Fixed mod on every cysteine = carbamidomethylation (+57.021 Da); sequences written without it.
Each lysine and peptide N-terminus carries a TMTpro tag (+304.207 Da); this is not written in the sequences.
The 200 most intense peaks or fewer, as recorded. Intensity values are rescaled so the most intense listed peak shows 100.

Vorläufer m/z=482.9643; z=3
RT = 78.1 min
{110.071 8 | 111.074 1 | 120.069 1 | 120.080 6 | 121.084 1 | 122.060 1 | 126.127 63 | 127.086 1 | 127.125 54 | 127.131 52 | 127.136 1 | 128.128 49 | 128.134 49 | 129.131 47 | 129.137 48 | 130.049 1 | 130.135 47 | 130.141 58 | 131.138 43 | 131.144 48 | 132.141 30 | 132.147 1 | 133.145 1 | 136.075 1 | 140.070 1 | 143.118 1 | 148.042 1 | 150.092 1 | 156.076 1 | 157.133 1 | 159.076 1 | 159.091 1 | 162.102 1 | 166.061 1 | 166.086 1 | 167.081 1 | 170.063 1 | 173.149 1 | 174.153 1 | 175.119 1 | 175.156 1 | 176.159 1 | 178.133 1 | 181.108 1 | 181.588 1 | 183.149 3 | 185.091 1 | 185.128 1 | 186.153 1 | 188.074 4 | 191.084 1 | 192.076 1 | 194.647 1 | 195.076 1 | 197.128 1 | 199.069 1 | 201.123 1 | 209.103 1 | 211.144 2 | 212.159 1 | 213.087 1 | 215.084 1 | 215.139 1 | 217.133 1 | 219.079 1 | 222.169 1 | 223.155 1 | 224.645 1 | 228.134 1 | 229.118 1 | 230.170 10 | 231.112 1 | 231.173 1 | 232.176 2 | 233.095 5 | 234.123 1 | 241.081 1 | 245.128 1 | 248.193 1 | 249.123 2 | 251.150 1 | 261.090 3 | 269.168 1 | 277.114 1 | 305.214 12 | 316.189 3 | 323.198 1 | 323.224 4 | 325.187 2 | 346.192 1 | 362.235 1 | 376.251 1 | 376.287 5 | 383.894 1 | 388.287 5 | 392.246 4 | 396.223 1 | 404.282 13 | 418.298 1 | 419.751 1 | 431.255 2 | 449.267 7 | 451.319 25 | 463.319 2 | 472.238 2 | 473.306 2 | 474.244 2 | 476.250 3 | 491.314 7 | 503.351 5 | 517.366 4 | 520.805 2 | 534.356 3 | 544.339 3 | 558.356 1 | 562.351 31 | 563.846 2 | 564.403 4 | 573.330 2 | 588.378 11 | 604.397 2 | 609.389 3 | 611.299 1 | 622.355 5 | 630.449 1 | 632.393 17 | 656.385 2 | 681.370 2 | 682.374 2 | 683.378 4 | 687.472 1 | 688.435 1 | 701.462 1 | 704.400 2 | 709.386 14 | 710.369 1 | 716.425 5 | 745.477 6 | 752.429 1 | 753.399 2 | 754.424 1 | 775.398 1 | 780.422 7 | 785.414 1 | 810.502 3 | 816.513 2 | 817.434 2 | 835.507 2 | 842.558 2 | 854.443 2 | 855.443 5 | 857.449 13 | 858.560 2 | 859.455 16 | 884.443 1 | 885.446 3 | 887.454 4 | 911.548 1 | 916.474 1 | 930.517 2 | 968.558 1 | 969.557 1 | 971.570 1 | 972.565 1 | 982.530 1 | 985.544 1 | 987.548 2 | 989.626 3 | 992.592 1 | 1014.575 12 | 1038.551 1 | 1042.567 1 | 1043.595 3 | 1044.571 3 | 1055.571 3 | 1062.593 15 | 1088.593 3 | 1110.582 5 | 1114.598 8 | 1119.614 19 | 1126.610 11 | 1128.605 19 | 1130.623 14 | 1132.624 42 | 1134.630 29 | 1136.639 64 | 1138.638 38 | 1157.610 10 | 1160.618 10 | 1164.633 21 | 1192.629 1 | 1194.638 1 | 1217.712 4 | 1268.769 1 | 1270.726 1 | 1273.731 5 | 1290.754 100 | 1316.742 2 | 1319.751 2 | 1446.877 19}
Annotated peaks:
126.127 → reporter
127.125 → reporter
127.131 → reporter
127.136 → reporter
128.128 → reporter
128.134 → reporter
129.131 → reporter
129.137 → reporter
130.135 → reporter
130.141 → reporter
131.138 → reporter
131.144 → reporter
132.141 → reporter
132.147 → reporter
133.145 → reporter
305.214 → whole tag
376.287 → a1
404.282 → b1
451.319 → y1
491.314 → y2-NH3
517.366 → b2
609.389 → y3
630.449 → b3
687.472 → b4
817.434 → y5
930.517 → y6
1043.595 → y7
1446.877 → precursor
Ranking:
1. VLLGETGK + a sodium ion in place of a proton (+21.982 Da) (site open) (prob. 40%)
2. SGLTGYIK (prob. 15%)
More than one peptide fits the precursor and some of the fragments.

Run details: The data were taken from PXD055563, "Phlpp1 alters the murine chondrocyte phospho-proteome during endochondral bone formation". The sample was obtained from Mus musculus. Experimental condition: material: chondrocytes; extract: total protein (unenriched); fraction: 03. Proteolysis was carried out with trypsin. The data come from Orbitrap Fusion Lumos.